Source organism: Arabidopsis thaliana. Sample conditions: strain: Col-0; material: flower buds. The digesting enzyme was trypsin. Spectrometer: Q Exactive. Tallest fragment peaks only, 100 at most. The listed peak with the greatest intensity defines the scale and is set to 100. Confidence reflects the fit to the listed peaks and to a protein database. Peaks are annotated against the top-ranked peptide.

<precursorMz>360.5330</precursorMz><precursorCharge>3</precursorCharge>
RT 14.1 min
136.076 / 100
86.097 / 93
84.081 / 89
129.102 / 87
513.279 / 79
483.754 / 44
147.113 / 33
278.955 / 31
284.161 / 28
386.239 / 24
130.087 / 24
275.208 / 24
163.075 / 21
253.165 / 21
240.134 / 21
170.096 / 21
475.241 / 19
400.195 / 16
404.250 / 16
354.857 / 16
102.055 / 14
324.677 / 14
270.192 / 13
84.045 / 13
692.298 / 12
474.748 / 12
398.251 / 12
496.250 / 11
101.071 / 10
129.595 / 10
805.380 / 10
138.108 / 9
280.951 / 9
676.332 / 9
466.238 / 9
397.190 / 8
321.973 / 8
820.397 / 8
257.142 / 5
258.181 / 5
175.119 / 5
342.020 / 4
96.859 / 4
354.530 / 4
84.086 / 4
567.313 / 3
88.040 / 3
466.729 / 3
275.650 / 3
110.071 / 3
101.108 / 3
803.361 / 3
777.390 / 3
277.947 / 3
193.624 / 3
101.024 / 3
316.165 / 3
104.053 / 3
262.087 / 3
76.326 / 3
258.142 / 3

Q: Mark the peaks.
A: 147.113: y1, 275.208: y2, 138.108: y2++, 404.250: y3, 567.313: y4, 284.161: y4++, 483.754: y7++, 270.192: b2, 398.251: b3, 513.279: b4, 257.142: b4++, 805.380: b6, 129.102: y1-H2O, 130.087: y1-NH3, 258.181: y2-NH3, 129.595: y2-NH3++, 386.239: y3-H2O, 193.624: y3-H2O++, 275.650: y4-NH3++, 397.190: y6-NH3++, 474.748: y7-H2O++, 475.241: y7-NH3++, 253.165: b2-NH3, 496.250: b4-NH3, 777.390: a6, 354.530: parent-H2O+++, 354.857: parent-NH3+++, 400.195: int. RQD, 84.045: Imm-E-H2O, 84.081: Imm-K-NH3, 86.097: Imm-L/I, 88.040: Imm-D, 101.071: Imm-Q, 101.108: Imm-K, 102.055: Imm-E, 136.076: Imm-Y

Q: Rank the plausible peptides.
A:
1. IRQDYEKK - 99%

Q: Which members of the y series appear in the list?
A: y1, y2, y3, y4 and y7.